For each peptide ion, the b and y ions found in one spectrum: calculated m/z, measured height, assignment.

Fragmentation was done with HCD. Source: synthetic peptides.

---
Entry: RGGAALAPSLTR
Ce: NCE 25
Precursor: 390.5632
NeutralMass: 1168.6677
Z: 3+
mz_values: [644.373, 597.347, 573.336, 526.310, 476.283, 413.226, 391.219, 389.251, 342.188, 322.690, 299.177, 287.171, 276.167, 263.658, 175.119]
intensity_values: [8, 39, 100, 86, 35, 50, 2, 10, 2, 4, 1, 89, 3, 3, 4]
label: ["y6", "b7", "y5", "b6", "y4", "b5", "b9^2+", "y3", "b4", "y6^2+", "b7^2+", "y5^2+", "y2", "b6^2+", "y1"]

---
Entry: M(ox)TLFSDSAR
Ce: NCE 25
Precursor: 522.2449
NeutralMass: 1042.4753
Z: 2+
mz_values: [896.447, 795.400, 682.315, 535.247, 509.243, 448.215, 398.203, 362.174, 341.661, 333.188, 249.090, 246.156, 175.119]
intensity_values: [11, 55, 100, 49, 5, 9, 2, 25, 2, 10, 49, 1, 2]
label: ["y8", "y7", "y6", "y5", "b4", "y4", "y7^2+", "b3", "y6^2+", "y3", "b2", "y2", "y1"]

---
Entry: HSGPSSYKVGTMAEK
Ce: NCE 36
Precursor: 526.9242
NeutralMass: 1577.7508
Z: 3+
mz_values: [1200.593, 1113.561, 1026.529, 863.466, 844.395, 735.371, 721.353, 716.300, 677.837, 649.326, 636.302, 579.281, 553.237, 478.233, 466.204, 432.236, 347.193, 282.120, 276.155, 225.098, 147.113]
intensity_values: [6, 3, 9, 28, 14, 89, 18, 34, 9, 9, 100, 16, 28, 17, 11, 9, 34, 11, 27, 57, 43]
label: ["y11", "y10", "y9", "y8", "b8", "y7", "y14^2+", "b7", "y13^2+", "y12^2+", "y6", "y5", "b6", "y4", "b5", "y8^2+", "y3", "b3", "y2", "b2", "y1"]